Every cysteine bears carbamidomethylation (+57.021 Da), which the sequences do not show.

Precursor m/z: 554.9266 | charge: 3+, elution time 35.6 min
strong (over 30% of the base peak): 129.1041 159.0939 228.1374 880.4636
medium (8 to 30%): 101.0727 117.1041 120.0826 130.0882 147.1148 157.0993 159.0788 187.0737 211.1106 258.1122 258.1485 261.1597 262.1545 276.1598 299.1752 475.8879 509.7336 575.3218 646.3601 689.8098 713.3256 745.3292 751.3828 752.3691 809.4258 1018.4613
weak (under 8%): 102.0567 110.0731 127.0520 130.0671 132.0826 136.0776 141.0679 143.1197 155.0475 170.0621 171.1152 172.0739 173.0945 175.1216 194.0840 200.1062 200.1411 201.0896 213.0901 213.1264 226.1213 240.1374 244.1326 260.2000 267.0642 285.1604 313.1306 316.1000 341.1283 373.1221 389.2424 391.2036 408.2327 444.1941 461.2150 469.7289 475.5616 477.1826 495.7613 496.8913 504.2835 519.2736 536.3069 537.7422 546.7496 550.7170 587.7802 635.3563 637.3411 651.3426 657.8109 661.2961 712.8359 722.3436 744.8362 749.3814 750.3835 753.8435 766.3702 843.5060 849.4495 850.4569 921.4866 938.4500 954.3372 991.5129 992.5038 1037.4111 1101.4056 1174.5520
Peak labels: y1 +K 147.11; y2 +E 276.16; y3 +I 389.24; y5 +DF 651.34; y6 +D 766.37; y8 +HD 1018.46; y8++ 509.73; y10 +GV 1174.55; y10++ 587.78; y11++ +M[Oxidation] 661.30; y12++ +G 689.81; y13++ +Q 753.84; b2 +GV 157.10; b3 +Q 285.16; y1-NH3 130.09; y2-H2O 258.15; y12-CH4SO++ 657.81; y13-H2O++ 744.84; y13-NH3++ 745.33; a2 129.10; immonium Q 101.07; immonium E 102.06; immonium H 110.07; immonium F 120.08
Rank 1: GVQGM[Oxidation]GVHDDDFIEK (prob. 99%)
Modified residues: oxidation on M5
Elemental formula: C70H107N19O26S
Calculated mass: 1661.7355 Da
Intensity explained: 35%
Backbone bonds with an ion: 10 of 14
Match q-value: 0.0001
Protein match: DNA gyrase subunit A (gyrA, A0AAW9K1X2)
Protein's organism: Carnobacterium maltaromaticum
Stretches of unproven order: G1-V2, G6-V7, H8-D9, D11-F12
Probable co-eluting peptide: VQAYAAIESR (2+, m/z 554.30): y1 175.12; b2 228.14; y2 262.15; b3 299.18; y4 504.28; y5 575.32; y6 646.36; y7 809.43; y8 880.46

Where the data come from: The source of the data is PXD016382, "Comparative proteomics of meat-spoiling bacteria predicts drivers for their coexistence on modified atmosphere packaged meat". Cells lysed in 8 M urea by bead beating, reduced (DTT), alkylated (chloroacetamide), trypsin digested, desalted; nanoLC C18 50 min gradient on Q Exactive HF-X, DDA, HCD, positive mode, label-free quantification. Sample details: material: bacterial cells; medium: meat simulation medium; time: exponential growth phase. Peptides were produced with trypsin as the protease. MS2 spectra: HCD, acquired on Q Exactive HF-X.